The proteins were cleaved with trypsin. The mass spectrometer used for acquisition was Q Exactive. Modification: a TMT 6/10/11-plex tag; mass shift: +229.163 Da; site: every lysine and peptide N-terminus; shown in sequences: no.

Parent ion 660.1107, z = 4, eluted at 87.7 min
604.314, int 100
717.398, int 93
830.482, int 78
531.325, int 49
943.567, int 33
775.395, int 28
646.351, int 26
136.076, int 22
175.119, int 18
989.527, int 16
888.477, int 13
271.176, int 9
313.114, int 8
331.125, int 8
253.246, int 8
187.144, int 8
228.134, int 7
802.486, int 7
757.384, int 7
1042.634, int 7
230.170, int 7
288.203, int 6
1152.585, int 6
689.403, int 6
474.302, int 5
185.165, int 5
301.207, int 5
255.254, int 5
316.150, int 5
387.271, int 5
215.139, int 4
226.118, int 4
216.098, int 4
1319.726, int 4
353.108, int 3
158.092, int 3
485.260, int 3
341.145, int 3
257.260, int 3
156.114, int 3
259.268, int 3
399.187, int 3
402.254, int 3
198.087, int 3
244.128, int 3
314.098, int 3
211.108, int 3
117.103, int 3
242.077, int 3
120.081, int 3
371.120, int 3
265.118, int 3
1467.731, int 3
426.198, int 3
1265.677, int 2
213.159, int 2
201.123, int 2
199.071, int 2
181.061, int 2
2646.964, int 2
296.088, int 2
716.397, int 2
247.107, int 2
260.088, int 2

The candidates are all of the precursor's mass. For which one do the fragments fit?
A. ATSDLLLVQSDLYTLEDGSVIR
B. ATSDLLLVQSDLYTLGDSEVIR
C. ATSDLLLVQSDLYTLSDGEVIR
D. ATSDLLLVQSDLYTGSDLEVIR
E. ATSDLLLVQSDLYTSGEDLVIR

A, namely ATSDLLLVQSDLYTLEDGSVIR. b and y ion matches: 19 for A, 16 for B, 16 for C, 15 for D and 15 for E.

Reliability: 99%
Fragment ions:
604.31 b4
717.40 b5
830.48 b6
531.33 y5
943.57 b7
775.40 y7
646.35 y6
136.08 Imm-Y
175.12 y1
989.53 y9
888.48 y8
271.18 y2-NH3
313.11 QSD-H2O internal
331.13 QSD internal
187.14 TL-CO internal
228.13 VQ internal
802.49 a6
757.38 y7-H2O
1042.63 b8
230.17 intact tag
288.20 y2
1152.59 y10
689.40 a5
474.30 y4
185.17 LV-CO internal
301.21 b1
316.15 SDL internal
387.27 y3
215.14 TL internal
226.12 GSV-H2O internal
216.10 QS internal
158.09 y1-NH3
402.25 b2
198.09 QS-H2O internal
244.13 GSV internal
242.08 DGS-H2O internal
265.12 YT internal
1467.73 y13
1265.68 y11
213.16 LV internal
247.11 YT-H2O internal
260.09 DGS internal